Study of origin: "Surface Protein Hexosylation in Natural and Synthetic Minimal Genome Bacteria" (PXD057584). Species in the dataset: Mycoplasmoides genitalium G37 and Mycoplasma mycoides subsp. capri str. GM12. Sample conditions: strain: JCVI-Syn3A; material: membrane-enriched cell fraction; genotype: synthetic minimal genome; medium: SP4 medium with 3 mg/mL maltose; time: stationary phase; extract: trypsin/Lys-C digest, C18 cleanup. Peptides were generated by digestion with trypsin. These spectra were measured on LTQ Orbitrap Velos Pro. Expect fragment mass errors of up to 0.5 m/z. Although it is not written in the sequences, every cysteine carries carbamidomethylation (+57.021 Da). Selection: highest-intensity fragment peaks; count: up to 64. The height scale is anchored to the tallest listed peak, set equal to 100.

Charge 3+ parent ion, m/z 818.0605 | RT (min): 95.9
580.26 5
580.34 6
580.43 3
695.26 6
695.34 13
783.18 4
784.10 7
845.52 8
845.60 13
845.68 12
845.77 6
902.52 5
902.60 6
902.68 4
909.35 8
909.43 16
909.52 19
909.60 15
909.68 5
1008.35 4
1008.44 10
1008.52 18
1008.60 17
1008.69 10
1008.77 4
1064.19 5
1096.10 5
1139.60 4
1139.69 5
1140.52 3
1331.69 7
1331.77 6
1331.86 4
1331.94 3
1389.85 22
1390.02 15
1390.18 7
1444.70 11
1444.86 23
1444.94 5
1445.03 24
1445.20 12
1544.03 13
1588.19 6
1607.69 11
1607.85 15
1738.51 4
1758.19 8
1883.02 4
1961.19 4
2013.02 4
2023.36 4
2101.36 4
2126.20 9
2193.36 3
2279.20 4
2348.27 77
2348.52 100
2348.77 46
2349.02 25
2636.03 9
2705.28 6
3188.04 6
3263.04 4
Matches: {"AAAIIEYLGGEENIVDVDSCASR": "90%"}
Molecular formula: C103H166N28O39S | Precursor error: +0.4 ppm | Share of listed intensity explained: 22% | Bonds covered: 11 of 22 | Order not shown by the fragments: A1-I4, E6-L8, G10-N13, D16-V17, S19-A21
Explained peaks:
y5	580.34
y6	695.34
b8	845.60
b9	902.60
y8	909.52
y9	1008.52
b21^2+	1096.10
b22^2+	1139.69
b13	1331.69
b14	1445.03
b15	1544.03
y15	1607.85
b17	1758.19
y18	2013.02
y19	2126.20